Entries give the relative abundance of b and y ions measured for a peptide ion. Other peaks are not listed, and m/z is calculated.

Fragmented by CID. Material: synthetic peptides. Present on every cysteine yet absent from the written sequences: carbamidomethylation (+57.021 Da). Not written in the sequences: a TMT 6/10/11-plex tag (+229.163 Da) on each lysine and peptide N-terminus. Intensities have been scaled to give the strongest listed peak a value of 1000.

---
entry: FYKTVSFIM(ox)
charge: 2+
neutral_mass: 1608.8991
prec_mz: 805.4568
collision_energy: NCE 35
mz: [279.1373, 377.2386, 499.8074, 513.2377, 535.8095, 540.3019, 549.3416, 592.8576, 666.3918, 722.9338, 897.5599, 998.6075, 1070.6117, 1097.6759, 1184.7080, 1233.6750, 1331.7764, 1444.8605]
rel_int: [20, 20, 40, 20, 40, 20, 150, 140, 440, 1000, 20, 20, 10, 70, 30, 30, 30, 20]
label: ["y2", "b1", "b4(2+)", "y4", "y7(2+)", "b2", "b5(2+)", "b6(2+)", "b7(2+)", "b8(2+)", "b3", "b4", "y7", "b5", "b6", "y8", "b7", "b8"]

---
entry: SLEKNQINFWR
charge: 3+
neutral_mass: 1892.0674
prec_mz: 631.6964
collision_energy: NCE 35
mz: [317.2022, 361.1983, 430.2863, 458.7970, 508.2667, 515.8185, 559.3289, 579.8478, 622.3096, 636.3898, 667.8802, 693.4113, 732.4015, 735.3937, 766.9455, 788.9435, 859.9852, 863.4523, 916.5868, 977.4952]
rel_int: [70, 40, 70, 160, 90, 220, 190, 680, 180, 100, 350, 1000, 120, 110, 730, 180, 400, 60, 10, 70]
label: ["b1", "y2", "b2", "b4(2+)", "y3", "b5(2+)", "b3", "b6(2+)", "y4", "b7(2+)", "y8(2+)", "b8(2+)", "y9(2+)", "y5", "b9(2+)", "y10(2+)", "b10(2+)", "y6", "b4", "y7"]

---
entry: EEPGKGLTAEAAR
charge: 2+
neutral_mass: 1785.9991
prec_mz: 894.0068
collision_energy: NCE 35
mz: [317.1932, 359.2128, 446.2358, 488.2554, 517.2729, 573.3456, 585.3082, 601.8564, 618.3206, 635.8740, 642.3297, 650.3828, 671.3926, 714.9041, 731.4046, 735.9139, 771.4324, 788.4261, 806.9510, 999.5875, 1056.6090, 1145.6840, 1169.6930, 1202.7054, 1270.7407, 1299.7582, 1341.7778, 1428.8008, 1470.8204, 1541.8575, 1612.8947]
rel_int: [90, 120, 20, 350, 40, 20, 20, 30, 60, 20, 30, 1000, 50, 410, 40, 120, 160, 140, 230, 80, 30, 50, 50, 30, 40, 650, 30, 110, 180, 50, 150]
label: ["y3", "b1", "y4", "b2", "y5", "y9(2+)", "b3", "y10(2+)", "y6", "b8(2+)", "b4", "y11(2+)", "b9(2+)", "y12(2+)", "y7", "b10(2+)", "b11(2+)", "y8", "b12(2+)", "b5", "b6", "y9", "b7", "y10", "b8", "y11", "b9", "y12", "b10", "b11", "b12"]

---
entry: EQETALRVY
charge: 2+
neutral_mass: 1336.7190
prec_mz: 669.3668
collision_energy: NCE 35
mz: [281.1496, 359.2128, 437.2507, 487.2714, 490.2640, 529.2956, 550.3348, 578.8298, 616.3140, 621.3719, 717.3616, 722.4196, 788.3987, 851.4622, 901.4828, 979.5208]
rel_int: [20, 130, 40, 90, 20, 1000, 70, 670, 270, 50, 90, 240, 320, 70, 180, 210]
label: ["y2", "b1", "y3", "b2", "y8(2+)", "b7(2+)", "y4", "b8(2+)", "b3", "y5", "b4", "y6", "b5", "y7", "b6", "y8"]

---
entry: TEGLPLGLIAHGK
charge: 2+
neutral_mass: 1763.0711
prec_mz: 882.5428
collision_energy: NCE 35
mz: [331.2179, 376.2757, 433.2972, 434.2843, 460.2605, 517.2819, 519.3371, 567.8635, 570.3561, 630.3660, 641.3932, 652.9162, 694.9086, 717.4375, 727.4188, 754.4773, 840.5028, 867.5613, 897.5243, 924.5828, 1010.6083, 1037.6669, 1123.6924, 1134.7196, 1194.7295, 1247.8037, 1304.8252, 1331.7885, 1388.8099, 1433.8678]
rel_int: [130, 140, 290, 30, 160, 370, 10, 50, 260, 570, 300, 10, 10, 20, 50, 260, 160, 90, 80, 200, 190, 90, 210, 1000, 190, 30, 190, 150, 30, 50]
label: ["b1", "y1", "y2", "y6(2+)", "b2", "b3", "y8(2+)", "y9(2+)", "y3", "b4", "y4", "y11(2+)", "b12(2+)", "y12(2+)", "b5", "y5", "b6", "y6", "b7", "y7", "b8", "y8", "b9", "y9", "b10", "y10", "y11", "b11", "b12", "y12"]

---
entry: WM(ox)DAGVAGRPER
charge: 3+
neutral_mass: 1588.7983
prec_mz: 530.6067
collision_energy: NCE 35
mz: [456.7541, 514.2676, 614.3369, 678.3119, 685.3740, 708.3506]
rel_int: [1000, 71, 214, 286, 71, 143]
label: ["y9(2+)", "y10(2+)", "y5", "b3", "y6", "b11(2+)"]